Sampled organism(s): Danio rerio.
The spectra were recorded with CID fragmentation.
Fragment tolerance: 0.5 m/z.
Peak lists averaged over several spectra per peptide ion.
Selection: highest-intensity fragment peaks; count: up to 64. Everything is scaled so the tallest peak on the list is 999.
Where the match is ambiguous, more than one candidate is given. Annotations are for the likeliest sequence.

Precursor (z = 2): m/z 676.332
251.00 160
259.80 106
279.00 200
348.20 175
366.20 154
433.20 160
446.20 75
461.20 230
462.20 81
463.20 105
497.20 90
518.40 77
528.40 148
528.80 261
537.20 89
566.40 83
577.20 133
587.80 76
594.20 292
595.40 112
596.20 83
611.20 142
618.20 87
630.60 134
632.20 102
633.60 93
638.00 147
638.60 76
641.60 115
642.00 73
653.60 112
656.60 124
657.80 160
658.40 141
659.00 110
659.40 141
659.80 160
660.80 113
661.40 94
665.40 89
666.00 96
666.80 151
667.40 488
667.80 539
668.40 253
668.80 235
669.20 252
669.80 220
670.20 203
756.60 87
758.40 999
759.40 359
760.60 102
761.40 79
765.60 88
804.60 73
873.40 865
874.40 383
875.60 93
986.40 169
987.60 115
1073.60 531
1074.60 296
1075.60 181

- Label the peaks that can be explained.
  m/z 446.20: y4
m/z 661.40: y6
m/z 758.40: y7
m/z 873.40: y8
m/z 986.40: y9
m/z 1073.60: y10
m/z 537.20: y10^2+
m/z 279.00: b2
m/z 366.20: b3
m/z 594.20: b5
m/z 348.20: b3-18
m/z 461.20: b4-18
m/z 251.00: a2
m/z 667.40: precursor-18^2+
m/z 462.20: b4-18 13C
m/z 759.40: y7 13C
m/z 874.40: y8 13C
m/z 987.60: y9 13C
m/z 1074.60: y10 13C

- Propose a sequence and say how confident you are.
  MFSIDPNTGEIK
Reliability: secure, 99%
Lower-ranked matches: none found

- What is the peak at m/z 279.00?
  Ion b2 is the peak at m/z 279.00: the first 2 residues (MF), charge 1+.